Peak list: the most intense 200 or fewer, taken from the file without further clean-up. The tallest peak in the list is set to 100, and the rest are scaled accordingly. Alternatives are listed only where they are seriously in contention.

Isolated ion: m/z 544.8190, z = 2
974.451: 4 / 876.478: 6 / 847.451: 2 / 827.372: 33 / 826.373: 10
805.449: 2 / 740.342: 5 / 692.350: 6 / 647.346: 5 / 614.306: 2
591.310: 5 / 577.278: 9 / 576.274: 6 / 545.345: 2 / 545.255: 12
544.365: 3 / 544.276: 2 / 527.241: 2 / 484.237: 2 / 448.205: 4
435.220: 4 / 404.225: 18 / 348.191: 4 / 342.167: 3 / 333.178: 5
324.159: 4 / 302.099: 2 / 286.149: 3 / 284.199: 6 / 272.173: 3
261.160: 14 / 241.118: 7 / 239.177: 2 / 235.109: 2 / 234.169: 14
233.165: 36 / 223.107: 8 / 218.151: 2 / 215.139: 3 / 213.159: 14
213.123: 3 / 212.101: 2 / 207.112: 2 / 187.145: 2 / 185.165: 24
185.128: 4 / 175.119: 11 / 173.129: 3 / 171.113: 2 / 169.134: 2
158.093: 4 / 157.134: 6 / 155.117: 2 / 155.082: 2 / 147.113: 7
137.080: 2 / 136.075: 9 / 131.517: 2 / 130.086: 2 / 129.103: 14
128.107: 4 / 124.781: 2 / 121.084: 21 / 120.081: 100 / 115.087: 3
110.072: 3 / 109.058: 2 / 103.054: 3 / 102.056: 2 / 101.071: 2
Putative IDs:
#1 LVAITGVSGSGK, confident, 99%
Modifications: none; Intensity explained: 18%; Bond coverage: 7 of 11; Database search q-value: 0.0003; From protein: UvrABC system protein A (uvrA2, Q0K0W6); Position in protein: 1596-1607; Organism: Cupriavidus necator; Observed mass: 1087.623 Da
Assigned peaks:
- 147.113: y1+
- 348.191: y4+
- 435.220: y5+
- 591.310: y7+
- 692.350: y8+
- 805.449: y9+
- 876.478: y10+
- 213.159: b2+
- 284.199: b3+
- 129.103: y1-H2O+
- 130.086: y1-NH3+
- 185.165: a2+

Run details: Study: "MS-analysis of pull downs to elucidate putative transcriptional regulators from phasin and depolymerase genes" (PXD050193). Organism(s): Cupriavidus necator H16. Experimental condition: strain: Re2058/pCB113 (derived from H16); material: promoter pull-down eluate from crude protein extract; medium: mineral salts medium with canola oil and urea; treatment: promoter DNA pull-down. The proteins underwent trypsin digestion. Analysis was carried out on Q Exactive HF. Multiply charged fragments may be listed at their singly charged m/z, since the data were charge-deconvoluted.